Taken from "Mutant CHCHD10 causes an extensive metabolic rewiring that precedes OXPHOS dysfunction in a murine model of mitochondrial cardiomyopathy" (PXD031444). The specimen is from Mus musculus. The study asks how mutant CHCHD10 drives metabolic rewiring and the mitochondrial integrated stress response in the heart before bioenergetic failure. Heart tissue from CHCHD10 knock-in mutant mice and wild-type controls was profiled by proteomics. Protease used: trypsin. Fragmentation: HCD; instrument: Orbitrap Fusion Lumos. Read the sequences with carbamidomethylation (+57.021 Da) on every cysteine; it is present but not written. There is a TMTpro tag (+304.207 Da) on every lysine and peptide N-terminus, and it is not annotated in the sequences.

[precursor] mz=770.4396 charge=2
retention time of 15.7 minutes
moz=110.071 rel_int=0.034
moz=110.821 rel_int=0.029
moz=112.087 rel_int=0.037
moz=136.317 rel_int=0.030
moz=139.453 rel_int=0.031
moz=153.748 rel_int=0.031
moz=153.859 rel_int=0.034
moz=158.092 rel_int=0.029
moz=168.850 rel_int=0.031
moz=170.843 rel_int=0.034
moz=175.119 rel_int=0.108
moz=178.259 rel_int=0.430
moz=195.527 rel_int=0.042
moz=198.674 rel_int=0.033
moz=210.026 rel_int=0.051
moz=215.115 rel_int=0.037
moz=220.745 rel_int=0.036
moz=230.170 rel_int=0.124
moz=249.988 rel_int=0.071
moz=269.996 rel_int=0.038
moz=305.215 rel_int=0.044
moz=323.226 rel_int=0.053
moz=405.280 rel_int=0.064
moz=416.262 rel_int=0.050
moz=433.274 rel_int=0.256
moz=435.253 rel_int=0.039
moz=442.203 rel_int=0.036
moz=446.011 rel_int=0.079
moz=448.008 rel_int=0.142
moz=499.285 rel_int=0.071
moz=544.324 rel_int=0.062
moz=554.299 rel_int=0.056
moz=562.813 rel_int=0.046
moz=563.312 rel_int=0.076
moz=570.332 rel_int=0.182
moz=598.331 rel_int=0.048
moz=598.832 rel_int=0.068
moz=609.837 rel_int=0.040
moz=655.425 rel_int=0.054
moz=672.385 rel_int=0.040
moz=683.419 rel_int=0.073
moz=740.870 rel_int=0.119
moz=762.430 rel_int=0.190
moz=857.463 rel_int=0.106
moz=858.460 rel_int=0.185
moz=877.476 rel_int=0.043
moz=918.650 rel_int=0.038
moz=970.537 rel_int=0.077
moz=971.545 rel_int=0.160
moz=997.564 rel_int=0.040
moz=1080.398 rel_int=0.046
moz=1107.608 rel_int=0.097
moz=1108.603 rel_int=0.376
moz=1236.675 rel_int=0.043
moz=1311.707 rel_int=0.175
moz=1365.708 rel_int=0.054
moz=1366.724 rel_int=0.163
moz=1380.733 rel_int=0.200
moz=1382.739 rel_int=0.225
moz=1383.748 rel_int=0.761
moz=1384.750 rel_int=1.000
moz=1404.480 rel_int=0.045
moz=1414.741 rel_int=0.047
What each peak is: b1 at 433.274 | b2 at 570.332 | y1 at 175.119 | y8 at 857.463 | y10 at 1107.608 | y9 at 970.537 | b3 at 683.419 | b8++ iso1 at 598.832 | a1 at 405.280 | y5 at 544.324 | y10++ at 554.299 | a3 at 655.425 | y4 at 416.262 | b8++ at 598.331 | b7++ at 562.813 | tag ion at 305.215 | y6 at 672.385 | Imm-R-NH3 at 112.087 | y2-NH3 at 215.115 | ANQQ internal at 442.203 | Imm-H at 110.071 | y1-NH3 at 158.092
Candidates: {"QHLANQQALGR": 0.99}
PTMs: only the fixed ones
Formula: C59[13C]7H111N21[15N]2O19
Calculated monoisotopic mass: 1538.8602 Da
Mass error: +2.9 ppm
Explained intensity: 23%
Bonds covered: 8 of 10
Protein: Laminin subunit beta-2 (Lamb2, Q61292)
Precursor neutral mass: 1538.865 Da
Order taken from the database: A4-N5, L9-G10